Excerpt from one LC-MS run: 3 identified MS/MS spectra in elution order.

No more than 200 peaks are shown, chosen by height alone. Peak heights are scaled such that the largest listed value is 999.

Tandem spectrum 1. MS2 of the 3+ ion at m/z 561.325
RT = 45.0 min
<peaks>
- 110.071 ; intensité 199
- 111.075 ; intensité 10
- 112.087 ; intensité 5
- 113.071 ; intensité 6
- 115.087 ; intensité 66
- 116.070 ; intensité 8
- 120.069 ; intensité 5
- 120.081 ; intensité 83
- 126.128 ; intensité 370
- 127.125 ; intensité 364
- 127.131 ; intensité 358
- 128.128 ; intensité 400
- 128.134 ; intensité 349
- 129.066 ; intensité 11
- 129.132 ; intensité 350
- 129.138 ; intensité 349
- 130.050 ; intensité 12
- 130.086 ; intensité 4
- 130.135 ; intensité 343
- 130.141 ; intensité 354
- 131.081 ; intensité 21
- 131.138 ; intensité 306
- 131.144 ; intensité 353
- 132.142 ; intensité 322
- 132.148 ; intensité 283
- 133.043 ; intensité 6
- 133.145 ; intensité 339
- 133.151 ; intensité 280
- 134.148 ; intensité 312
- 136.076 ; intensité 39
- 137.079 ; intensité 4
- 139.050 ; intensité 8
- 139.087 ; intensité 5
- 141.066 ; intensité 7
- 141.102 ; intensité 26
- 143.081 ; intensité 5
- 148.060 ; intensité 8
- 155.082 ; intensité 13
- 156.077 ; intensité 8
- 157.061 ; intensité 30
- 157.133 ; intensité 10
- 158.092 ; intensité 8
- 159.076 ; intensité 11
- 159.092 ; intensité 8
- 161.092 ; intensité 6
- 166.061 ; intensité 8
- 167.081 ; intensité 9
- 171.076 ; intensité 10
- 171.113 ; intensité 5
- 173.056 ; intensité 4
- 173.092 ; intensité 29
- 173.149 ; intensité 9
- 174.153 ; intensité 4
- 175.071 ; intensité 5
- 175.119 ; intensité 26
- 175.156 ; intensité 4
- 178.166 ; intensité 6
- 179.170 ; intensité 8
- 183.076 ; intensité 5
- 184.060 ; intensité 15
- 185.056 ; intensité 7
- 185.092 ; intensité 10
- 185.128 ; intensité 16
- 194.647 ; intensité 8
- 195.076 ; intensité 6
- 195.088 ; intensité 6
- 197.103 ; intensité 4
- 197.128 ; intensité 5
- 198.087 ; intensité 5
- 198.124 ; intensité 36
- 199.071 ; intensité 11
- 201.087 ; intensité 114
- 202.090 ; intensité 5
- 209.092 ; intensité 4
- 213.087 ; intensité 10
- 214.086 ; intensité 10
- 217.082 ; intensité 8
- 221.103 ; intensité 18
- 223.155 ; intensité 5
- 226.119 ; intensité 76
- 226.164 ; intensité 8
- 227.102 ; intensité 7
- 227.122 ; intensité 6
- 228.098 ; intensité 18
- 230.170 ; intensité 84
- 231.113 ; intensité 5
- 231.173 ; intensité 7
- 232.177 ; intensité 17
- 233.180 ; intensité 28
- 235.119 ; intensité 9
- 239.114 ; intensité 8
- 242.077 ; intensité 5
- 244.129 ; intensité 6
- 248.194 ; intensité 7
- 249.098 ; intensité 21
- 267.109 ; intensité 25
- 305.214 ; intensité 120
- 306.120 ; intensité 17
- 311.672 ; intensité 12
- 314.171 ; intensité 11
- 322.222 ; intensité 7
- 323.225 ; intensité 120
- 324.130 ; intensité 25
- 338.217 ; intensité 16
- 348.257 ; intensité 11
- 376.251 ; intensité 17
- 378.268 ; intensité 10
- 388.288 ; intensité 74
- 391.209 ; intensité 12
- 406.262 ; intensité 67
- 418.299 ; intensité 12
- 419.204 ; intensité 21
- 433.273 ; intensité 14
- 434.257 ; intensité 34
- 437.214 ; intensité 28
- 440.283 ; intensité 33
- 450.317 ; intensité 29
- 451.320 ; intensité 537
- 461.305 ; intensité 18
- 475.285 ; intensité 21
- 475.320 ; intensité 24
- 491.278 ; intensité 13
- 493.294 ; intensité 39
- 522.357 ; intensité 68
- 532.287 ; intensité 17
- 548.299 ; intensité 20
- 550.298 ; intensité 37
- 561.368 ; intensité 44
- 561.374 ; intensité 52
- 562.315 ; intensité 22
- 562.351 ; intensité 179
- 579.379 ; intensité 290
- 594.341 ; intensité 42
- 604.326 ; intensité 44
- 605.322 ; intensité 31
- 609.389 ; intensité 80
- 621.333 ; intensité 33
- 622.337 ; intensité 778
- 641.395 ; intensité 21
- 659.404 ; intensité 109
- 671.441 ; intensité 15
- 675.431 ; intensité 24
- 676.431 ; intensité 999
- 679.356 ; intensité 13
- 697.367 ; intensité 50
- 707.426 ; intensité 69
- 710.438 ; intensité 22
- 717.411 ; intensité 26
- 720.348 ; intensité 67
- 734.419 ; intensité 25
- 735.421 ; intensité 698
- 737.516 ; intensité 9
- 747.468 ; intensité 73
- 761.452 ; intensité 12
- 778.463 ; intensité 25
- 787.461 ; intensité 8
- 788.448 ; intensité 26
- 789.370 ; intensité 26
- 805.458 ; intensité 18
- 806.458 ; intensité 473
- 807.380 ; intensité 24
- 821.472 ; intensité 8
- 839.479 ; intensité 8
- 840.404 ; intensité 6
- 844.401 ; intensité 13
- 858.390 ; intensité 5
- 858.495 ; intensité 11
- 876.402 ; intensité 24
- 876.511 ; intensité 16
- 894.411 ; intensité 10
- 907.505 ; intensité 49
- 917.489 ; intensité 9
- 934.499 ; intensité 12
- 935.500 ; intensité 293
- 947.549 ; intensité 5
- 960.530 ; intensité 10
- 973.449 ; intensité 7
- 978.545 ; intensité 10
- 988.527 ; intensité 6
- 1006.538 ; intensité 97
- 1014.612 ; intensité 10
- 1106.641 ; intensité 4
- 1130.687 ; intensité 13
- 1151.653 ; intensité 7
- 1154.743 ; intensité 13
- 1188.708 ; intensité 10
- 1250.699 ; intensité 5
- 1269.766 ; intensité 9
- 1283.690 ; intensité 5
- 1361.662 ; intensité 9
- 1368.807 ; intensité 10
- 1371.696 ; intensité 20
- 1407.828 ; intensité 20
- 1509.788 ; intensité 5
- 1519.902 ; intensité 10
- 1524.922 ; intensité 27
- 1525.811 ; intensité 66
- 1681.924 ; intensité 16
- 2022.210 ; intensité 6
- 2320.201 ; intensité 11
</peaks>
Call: (+304.21)-TSELAEAPQK(+304.21)
Match probability: 99%
Molecular formula: C61[13C]14H126N14[15N]4O24 | Bonds covered: 9 of 9 | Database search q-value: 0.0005 | Neutral mass: 1680.953 Da
Assigned peaks:
676.431	y_3
622.337	b_3
735.421	b_4
451.320	y_1
806.458	b_5
128.128	reporter
126.128	reporter
127.125	reporter
127.131	reporter
130.141	reporter
131.144	reporter
129.132	reporter
128.134	reporter
129.138	reporter
130.135	reporter
133.145	reporter
132.142	reporter
134.148	reporter
131.138	reporter
935.500	b_6
579.379	y_2
132.148	reporter
133.151	reporter
305.214	intact tag
201.087	int. AE
659.404	y_3-NH3
1006.538	b_7
226.119	int. PQ
747.468	y_4
707.426	a_4
406.262	b_1
907.505	a_6
561.368	y_2-H2O
604.326	b_3-H2O
594.341	a_3
493.294	b_2
198.124	int. PQ-CO
173.092	int. AE-CO
717.411	b_4-H2O
788.448	b_5-H2O
778.463	a_5
475.285	b_2-H2O
185.128	int. LA
876.511	y_5
858.495	y_5-H2O
199.071	int. SE-H2O
314.171	int. ELA
978.545	a_7
157.133	int. LA-CO
378.268	a_1
917.489	b_6-H2O
226.164	y_1²⁺
217.082	int. SE
227.122	int. PQ 13C
988.527	b_7-H2O
947.549	y_6
183.076	int. AE-H2O
202.090	int. AE 13C

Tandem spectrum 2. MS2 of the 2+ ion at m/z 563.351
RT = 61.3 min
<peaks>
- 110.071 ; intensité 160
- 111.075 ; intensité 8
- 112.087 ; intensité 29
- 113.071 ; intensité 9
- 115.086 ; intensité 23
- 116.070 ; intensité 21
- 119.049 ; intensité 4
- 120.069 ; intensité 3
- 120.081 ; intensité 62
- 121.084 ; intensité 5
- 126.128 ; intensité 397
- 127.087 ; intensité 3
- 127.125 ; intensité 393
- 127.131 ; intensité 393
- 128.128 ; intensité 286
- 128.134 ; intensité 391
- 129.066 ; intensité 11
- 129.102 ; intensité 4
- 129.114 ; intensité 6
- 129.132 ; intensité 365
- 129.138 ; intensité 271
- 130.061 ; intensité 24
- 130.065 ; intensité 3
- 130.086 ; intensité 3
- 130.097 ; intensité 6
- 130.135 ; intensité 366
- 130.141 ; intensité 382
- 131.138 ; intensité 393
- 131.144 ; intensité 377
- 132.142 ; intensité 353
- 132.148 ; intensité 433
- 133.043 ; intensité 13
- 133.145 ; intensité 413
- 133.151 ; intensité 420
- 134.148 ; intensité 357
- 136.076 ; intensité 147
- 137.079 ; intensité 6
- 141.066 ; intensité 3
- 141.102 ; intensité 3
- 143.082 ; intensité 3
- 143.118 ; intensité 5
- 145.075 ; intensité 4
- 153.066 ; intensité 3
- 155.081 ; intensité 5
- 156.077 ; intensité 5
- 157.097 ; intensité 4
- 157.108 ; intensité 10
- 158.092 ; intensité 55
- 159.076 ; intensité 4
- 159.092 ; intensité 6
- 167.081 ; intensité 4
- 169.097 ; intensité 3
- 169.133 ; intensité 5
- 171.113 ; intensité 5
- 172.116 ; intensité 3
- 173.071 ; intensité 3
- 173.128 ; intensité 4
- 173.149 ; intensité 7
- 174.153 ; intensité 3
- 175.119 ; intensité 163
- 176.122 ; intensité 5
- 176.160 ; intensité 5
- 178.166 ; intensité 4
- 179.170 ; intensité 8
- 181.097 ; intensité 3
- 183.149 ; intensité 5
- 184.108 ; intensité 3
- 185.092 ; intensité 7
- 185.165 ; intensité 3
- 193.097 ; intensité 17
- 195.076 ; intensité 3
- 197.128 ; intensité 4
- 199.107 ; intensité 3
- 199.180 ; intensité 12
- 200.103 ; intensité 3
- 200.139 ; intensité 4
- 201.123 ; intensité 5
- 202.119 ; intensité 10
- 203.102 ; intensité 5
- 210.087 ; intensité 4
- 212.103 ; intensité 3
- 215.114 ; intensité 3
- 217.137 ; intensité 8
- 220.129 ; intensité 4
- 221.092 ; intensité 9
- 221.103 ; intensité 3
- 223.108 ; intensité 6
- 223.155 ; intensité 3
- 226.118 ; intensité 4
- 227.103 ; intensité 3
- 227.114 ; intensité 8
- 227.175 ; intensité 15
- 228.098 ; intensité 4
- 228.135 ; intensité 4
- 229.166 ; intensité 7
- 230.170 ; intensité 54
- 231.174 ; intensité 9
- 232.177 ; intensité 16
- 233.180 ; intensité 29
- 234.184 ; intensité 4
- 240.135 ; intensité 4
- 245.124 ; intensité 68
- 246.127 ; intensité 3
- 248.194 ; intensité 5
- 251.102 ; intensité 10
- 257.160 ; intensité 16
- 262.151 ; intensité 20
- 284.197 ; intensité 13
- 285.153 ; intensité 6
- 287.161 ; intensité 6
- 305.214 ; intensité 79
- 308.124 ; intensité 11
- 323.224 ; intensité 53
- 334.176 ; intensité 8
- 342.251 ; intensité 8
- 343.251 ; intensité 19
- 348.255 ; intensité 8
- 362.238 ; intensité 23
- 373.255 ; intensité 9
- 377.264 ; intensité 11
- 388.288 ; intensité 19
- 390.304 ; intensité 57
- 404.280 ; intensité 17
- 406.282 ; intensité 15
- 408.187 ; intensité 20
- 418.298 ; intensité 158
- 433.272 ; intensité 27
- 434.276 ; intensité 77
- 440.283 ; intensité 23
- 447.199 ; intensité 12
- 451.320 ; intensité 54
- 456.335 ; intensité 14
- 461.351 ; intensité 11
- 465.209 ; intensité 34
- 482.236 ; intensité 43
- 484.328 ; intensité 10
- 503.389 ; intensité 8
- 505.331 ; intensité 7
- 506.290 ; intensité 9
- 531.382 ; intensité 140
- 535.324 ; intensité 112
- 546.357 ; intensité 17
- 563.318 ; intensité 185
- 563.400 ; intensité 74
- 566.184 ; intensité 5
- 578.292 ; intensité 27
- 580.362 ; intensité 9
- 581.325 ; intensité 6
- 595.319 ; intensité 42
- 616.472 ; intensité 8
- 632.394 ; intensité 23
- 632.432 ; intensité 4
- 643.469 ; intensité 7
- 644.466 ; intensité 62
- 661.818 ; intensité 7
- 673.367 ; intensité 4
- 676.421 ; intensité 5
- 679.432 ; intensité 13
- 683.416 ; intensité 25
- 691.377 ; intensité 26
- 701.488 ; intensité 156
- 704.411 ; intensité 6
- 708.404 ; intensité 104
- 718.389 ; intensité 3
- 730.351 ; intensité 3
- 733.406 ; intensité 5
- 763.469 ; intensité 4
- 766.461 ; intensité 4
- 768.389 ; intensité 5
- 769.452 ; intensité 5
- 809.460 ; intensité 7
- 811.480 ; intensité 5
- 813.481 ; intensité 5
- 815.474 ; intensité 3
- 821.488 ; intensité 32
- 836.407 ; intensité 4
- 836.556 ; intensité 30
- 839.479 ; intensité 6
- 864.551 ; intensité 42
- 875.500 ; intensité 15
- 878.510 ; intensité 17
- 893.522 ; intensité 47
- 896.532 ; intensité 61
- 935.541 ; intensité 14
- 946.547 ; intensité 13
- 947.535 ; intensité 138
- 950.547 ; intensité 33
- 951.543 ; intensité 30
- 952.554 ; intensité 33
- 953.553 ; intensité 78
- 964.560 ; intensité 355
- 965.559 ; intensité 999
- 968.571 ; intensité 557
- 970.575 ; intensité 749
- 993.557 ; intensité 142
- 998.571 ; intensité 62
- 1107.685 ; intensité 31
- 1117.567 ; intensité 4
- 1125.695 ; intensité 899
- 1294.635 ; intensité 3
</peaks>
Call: (+304.21)-ILIGYSR
Match probability: 99%
Molecular formula: C46[13C]7H89N11[15N]2O13 | Bonds covered: 6 of 6 | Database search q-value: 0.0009 | Neutral mass: 1124.687 Da
Assigned peaks:
1125.695	prec
132.148	reporter
133.151	reporter
133.145	reporter
126.128	reporter
127.125	reporter
131.138	reporter
127.131	reporter
128.134	reporter
130.141	reporter
131.144	reporter
130.135	reporter
129.132	reporter
134.148	reporter
132.142	reporter
128.128	reporter
129.138	reporter
175.119	y_1
418.298	b_1
701.488	b_4
136.076	imm(Y)
531.382	b_2
708.404	y_6
305.214	intact tag
245.124	y_2-NH3
644.466	b_3
390.304	a_1
158.092	y_1-NH3
482.236	y_4
864.551	b_5
595.319	y_5
465.209	y_4-NH3
836.556	a_5
112.087	imm(R-NH3)
578.292	y_5-NH3
691.377	y_6-NH3
408.187	y_3-NH3
262.151	y_2
284.197	int. LIG
308.124	int. GYS
157.108	y_1-H2O
334.176	int. IGY
616.472	a_3
503.389	a_2
137.079	imm(Y) 13C
129.114	imm(R)
176.122	y_1 13C
246.127	y_2-NH3 13C

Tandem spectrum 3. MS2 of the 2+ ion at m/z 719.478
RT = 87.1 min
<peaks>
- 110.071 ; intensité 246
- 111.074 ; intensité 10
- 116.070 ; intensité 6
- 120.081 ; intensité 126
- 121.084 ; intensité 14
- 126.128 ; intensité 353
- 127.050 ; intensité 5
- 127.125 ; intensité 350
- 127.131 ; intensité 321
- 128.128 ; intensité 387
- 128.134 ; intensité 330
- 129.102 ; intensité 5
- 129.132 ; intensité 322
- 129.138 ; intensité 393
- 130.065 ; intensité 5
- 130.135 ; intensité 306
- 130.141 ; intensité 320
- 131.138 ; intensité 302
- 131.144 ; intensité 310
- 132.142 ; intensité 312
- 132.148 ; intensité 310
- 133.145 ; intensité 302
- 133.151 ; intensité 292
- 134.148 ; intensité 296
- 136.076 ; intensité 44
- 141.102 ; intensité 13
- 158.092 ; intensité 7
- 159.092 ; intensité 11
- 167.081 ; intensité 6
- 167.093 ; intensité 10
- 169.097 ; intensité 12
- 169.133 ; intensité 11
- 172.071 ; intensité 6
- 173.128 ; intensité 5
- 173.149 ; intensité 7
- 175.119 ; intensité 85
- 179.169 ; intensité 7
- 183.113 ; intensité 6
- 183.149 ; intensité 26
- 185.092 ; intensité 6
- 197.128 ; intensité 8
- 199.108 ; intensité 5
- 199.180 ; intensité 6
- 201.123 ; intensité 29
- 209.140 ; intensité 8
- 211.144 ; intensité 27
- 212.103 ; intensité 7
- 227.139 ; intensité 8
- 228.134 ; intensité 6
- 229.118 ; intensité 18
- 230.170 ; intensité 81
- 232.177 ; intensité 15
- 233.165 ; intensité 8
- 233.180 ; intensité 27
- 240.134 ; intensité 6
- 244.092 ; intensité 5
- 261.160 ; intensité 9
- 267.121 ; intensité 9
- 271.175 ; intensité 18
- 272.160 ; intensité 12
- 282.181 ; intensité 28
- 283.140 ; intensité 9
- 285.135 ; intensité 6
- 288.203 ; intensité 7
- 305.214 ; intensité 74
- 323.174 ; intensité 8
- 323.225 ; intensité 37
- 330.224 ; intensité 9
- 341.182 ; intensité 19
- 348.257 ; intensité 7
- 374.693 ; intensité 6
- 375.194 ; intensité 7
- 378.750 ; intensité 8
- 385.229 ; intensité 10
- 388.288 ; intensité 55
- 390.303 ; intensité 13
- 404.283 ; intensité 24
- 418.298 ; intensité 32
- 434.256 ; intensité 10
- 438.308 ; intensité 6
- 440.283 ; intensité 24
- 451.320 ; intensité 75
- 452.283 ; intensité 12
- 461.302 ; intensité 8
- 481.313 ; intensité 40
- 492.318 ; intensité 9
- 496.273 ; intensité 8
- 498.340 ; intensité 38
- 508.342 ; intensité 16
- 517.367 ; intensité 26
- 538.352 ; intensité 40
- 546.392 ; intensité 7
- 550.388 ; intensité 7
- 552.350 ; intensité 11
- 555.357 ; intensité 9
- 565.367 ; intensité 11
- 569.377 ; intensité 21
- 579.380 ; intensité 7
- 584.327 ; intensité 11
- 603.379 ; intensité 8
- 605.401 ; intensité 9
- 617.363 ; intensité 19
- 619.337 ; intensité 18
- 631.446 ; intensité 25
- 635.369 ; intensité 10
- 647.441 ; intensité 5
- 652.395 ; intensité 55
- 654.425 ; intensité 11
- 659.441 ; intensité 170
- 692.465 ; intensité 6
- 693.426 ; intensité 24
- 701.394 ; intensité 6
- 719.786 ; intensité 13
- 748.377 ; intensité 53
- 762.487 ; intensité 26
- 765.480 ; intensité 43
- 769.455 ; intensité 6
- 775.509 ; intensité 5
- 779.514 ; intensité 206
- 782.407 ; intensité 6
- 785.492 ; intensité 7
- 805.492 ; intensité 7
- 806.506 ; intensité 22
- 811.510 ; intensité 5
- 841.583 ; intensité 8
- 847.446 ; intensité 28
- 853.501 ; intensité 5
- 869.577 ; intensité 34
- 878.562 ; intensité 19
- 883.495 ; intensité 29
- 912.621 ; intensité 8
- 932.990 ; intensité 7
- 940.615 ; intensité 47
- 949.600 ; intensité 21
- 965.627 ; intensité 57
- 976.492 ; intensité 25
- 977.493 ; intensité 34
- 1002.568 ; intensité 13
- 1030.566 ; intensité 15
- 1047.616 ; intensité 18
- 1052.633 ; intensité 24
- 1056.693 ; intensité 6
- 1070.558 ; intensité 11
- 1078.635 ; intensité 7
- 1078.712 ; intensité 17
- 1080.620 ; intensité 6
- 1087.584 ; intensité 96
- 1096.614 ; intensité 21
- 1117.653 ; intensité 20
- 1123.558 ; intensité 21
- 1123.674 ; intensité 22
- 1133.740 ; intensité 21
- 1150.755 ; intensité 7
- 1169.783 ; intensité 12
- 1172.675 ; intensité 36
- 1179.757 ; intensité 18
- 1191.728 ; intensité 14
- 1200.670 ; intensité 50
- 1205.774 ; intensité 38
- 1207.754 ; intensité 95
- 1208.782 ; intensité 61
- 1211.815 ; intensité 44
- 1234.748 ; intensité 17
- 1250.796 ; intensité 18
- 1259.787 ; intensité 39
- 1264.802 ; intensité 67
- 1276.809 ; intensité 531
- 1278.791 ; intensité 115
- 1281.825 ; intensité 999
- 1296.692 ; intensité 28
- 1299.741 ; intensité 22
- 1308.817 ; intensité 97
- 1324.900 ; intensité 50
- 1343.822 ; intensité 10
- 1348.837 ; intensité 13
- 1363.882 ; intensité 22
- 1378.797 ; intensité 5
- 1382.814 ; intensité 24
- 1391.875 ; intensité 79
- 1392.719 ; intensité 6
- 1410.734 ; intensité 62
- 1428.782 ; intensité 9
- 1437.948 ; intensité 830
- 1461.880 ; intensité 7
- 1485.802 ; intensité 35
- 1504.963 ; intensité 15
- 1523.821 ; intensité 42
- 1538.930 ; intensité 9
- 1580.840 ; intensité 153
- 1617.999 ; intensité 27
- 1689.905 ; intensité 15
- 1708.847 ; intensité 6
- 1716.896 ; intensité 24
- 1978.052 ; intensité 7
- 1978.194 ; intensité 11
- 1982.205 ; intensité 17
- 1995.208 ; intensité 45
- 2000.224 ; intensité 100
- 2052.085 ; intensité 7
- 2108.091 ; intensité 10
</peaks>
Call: (+42.01)-ALK(+304.21)PLAPLLR
Match probability: 90%
Molecular formula: C62[13C]7H121N15[15N]2O15 | Bonds covered: 7 of 9 | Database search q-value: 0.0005 | Neutral mass: 1436.941 Da
Assigned peaks:
1437.948	prec
129.138	reporter
128.128	reporter
126.128	reporter
127.125	reporter
128.134	reporter
129.132	reporter
127.131	reporter
130.141	reporter
132.142	reporter
132.148	reporter
131.144	reporter
130.135	reporter
131.138	reporter
133.145	reporter
134.148	reporter
133.151	reporter
779.514	y_7
659.441	b_3
175.119	y_1
305.214	intact tag
1324.900	y_9
940.615	b_6
1211.815	y_8
481.313	y_4-NH3
498.340	y_4
869.577	b_5
762.487	y_7-NH3
631.446	a_3
569.377	y_5
271.175	y_2-NH3
552.350	y_5-NH3
912.621	a_6
841.583	a_5
227.139	b_2
288.203	y_2
158.092	y_1-NH3
1150.755	b_8

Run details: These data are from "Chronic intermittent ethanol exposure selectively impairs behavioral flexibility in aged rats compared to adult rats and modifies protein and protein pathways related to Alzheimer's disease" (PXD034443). The material is from Rattus norvegicus. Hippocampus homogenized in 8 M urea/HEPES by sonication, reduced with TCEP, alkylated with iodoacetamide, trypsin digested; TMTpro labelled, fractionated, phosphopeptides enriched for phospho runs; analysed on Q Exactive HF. The sample: material: hippocampus; time: young adult (8 weeks old at start); tmt mix: ethanol gavage and water gavage rats; fraction: 20. Digest: trypsin. Recorded on Q Exactive HF.